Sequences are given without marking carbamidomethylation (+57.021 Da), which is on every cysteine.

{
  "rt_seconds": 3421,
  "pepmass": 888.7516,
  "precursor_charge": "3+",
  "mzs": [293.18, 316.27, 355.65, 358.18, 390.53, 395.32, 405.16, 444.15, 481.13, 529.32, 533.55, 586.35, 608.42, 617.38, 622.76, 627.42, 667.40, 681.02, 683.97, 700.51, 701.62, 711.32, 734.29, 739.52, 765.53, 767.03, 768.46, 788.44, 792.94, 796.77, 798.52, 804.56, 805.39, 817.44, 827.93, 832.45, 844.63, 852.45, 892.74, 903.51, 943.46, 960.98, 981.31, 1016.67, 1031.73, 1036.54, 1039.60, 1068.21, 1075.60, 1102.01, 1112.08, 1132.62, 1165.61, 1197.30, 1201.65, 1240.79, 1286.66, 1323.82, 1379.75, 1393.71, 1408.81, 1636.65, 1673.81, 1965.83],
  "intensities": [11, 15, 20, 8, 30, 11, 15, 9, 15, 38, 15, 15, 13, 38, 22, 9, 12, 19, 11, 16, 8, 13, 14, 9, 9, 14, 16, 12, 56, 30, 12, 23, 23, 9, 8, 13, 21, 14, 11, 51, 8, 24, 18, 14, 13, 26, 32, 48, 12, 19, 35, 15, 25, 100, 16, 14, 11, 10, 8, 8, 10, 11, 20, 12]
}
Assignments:
395.32 → y3
529.32 → b5
586.35 → b6
739.52 → b15-H2O++
765.53 → y7
788.44 → b8
798.52 → y22+++
903.51 → y16++
1039.60 → y19++
1068.21 → y20++
1132.62 → y21++
1197.30 → y22++
1408.81 → b14
Leading candidate: TGIEQGSDAGYLSESQ[Deamidated]KFGELAM[Oxidation]TK (moderate, 70%) / another sequence or form (very low, 30%)
Neutral mass: 2663.233 Da

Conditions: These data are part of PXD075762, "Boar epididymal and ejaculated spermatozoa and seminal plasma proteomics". The sample was prepared from Sus scrofa domesticus. The sample: strain: Pietrain; material: epididymal spermatozoa; health: mature fertile; fraction: gel band 20; extract: SDS extraction, SDS-PAGE in-gel tryptic digest. Proteins were subjected to digestion with trypsin. Spectra were acquired by CID fragmentation; the instrument was LTQ Orbitrap Velos. MS2 resolution: low (0.5 m/z tolerance).